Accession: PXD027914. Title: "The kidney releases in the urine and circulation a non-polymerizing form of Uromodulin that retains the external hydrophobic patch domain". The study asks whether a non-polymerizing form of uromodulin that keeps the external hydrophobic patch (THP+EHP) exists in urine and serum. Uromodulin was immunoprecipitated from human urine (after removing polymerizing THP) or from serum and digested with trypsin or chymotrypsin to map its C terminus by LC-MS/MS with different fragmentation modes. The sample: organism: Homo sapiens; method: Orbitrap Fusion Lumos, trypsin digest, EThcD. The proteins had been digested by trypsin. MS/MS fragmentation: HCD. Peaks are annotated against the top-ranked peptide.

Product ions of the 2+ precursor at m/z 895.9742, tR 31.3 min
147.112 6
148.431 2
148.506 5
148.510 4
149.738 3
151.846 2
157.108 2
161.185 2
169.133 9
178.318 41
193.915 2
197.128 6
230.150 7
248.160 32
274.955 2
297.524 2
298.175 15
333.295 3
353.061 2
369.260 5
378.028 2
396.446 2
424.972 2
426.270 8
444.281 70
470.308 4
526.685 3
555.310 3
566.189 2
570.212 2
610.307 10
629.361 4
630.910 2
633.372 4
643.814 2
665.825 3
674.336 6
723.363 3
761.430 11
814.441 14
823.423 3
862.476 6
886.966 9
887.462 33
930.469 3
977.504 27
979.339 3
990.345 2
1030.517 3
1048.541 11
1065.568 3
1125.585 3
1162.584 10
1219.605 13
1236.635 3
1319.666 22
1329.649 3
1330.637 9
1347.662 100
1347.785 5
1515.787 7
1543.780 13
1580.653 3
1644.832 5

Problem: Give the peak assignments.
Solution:
  147.112 y_1+
  248.160 y_2+
  444.281 y_4+
  629.361 y_6+
  814.441 y_8+
  1030.517 y_10+
  369.260 b_3+
  470.308 b_4+
  633.372 b_5+
  761.430 b_6+
  862.476 b_7+
  977.504 b_8+
  1048.541 b_9+
  1162.584 b_10+
  1219.605 b_11+
  610.307 b_11++
  1347.662 b_12+
  674.336 b_12++
  1543.780 b_14+
  1644.832 b_15+
  230.150 y_2-H2O+
  426.270 y_4-H2O+
  555.310 y_5-NH3+
  1329.649 b_12-H2O+
  1330.637 b_12-NH3+
  665.825 b_12-NH3++
  1319.666 a_12+
  1515.787 a_14+
  886.966 precursor-H2O++
  887.462 precursor-NH3++
  169.133 internal PV-CO
  197.128 internal PV
  298.175 internal PVT

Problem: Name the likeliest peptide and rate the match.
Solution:
#1 RLVTYQTDANGQPVTK (0.99)

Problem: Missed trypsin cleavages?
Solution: The missed-cleavage count is 1, with no cut after R1.

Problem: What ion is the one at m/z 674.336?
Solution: The annotation at m/z 674.336 is b_12++, which stands for the first 12 residues (RLVTYQTDANGQ), charge 2+.